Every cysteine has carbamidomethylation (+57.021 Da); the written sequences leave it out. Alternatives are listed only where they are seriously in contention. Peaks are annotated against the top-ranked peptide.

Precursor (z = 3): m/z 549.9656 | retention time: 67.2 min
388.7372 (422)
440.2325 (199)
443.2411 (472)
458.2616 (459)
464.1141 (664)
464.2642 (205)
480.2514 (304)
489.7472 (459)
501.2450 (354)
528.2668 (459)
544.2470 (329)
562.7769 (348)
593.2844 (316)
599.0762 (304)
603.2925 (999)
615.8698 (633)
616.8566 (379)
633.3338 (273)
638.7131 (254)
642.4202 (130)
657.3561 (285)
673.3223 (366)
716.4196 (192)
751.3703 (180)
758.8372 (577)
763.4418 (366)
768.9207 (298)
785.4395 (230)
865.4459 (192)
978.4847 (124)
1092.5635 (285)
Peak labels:
ion	m/z
y3	440.2325
b4	458.2616
y7++	489.7472
y4	603.2925
b7	785.4395
y7	978.4847
Rank 1: LKTDVIDLFYQHR (90%)
PTMs: none
Precursor mass error: -1.9 ppm
Intensity explained: 22%
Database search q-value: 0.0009
Order not shown by the fragments: L1-D4, V5-I6, L8-F9, Q11-R13

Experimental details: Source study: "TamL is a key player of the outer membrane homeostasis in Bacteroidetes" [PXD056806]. organism=Flavobacterium johnsoniae. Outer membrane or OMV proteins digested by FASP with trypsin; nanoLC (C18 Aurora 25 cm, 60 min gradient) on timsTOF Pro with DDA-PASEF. Sample details: medium: CYE medium. Proteolysis: trypsin. What were the spectra measured on? timsTOF Pro.